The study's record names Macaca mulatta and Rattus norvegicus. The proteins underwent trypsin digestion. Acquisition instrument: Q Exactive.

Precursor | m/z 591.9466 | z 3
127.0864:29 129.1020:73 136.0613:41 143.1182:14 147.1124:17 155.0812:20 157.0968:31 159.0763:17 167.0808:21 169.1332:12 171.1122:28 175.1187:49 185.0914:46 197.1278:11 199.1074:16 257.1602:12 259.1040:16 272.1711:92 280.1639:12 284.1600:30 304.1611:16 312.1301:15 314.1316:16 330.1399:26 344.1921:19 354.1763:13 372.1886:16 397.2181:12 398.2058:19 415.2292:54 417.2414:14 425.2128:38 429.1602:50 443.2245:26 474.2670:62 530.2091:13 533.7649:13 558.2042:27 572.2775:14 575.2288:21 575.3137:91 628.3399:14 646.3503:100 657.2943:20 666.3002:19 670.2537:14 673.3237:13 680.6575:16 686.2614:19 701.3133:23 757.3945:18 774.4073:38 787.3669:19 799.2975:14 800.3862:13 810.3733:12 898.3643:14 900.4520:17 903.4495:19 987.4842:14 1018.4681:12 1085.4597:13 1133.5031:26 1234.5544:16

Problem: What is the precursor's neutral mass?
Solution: 1772.818 Da, where the mass equals 3 times (m/z − 1.00728).

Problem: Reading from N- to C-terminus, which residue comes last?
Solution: The residue is arginine (R).

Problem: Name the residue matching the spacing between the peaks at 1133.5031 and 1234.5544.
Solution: The gap amounts to 101.0513; the matching residue is threonine (T) at residue mass 101.0477.

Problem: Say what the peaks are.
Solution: 175.1187 [y1]; 304.1611 [y2]; 417.2414 [y3]; 474.2670 [y4]; 575.3137 [y5]; 646.3503 [y6]; 774.4073 [y7]; 903.4495 [y8]; 1018.4681 [y9]; 1133.5031 [y10]; 1234.5544 [y11]; 666.3002 [y12^2+]; 159.0763 [b2]; 330.1399 [b5]; 443.2245 [b6]; 628.3399 [y6-18]; 657.2943 [y12-18^2+]; 312.1301 [b5-18]; 425.2128 [b6-18]; 415.2292 [a6]; 259.1040 [internal SGGG]; 314.1316 [internal PTD]; 429.1602 [internal PTDD]; 558.2042 [internal PTDDE]; 686.2614 [internal PTDDEQ]

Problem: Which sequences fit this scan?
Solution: ASGGGIPTDDEQATGLER
Match confidence: 99%
Other possibilities: -